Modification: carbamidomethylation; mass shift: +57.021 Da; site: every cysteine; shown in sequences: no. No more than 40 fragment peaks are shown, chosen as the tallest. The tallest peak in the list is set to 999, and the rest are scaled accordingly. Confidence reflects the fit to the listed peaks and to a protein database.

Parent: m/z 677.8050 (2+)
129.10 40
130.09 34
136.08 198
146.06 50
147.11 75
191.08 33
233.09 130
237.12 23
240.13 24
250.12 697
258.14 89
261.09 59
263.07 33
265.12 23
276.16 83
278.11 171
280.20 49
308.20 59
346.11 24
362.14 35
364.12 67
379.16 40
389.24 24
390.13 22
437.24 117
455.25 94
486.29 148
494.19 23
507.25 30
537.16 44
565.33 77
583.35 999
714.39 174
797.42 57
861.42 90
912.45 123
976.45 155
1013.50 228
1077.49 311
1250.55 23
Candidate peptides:
1. NYTDM(+15.99)MPPIEK - 0.98
PTMs: oxidation on M5 | Molecular formula: C58H91N13O20S2 | Calculated monoisotopic mass: 1353.5945 Da | Precursor error: +0.7 ppm | Matched intensity: 90% | Bond coverage: 9 of 10 | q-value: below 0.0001
Matched peaks: y5 = 583.35, a2 = 250.12, y9 = 1077.49, y9-CH4SO = 1013.50, immonium Y = 136.08, y6 = 714.39, b2 = 278.11, y8 = 976.45, y4 = 486.29, y8-CH4SO = 912.45, internal PPIE = 437.24, y7 = 861.42, y2-H2O = 258.14, y2 = 276.16, y5-H2O = 565.33, y1 = 147.11, internal TDM(+15.99) = 364.12, b2-NH3 = 261.09, internal PPI = 308.20, y7-CH4SO = 797.42, b3 = 379.16, y1-H2O = 129.10, b3-NH3 = 362.14, y1-NH3 = 130.09, internal DM(+15.99) = 263.07, internal TDM(+15.99)-H2O = 346.11, y3 = 389.24, b4 = 494.19, internal YT-CO = 237.12, internal YT = 265.12

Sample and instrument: The sample under study is from Flavobacterium johnsoniae UW101. The sample: strain: UW101; extract: SDS-PAGE gel bands, trypsin digest. Proteolysis was carried out with trypsin. The instrument in this experiment was Orbitrap Fusion Lumos.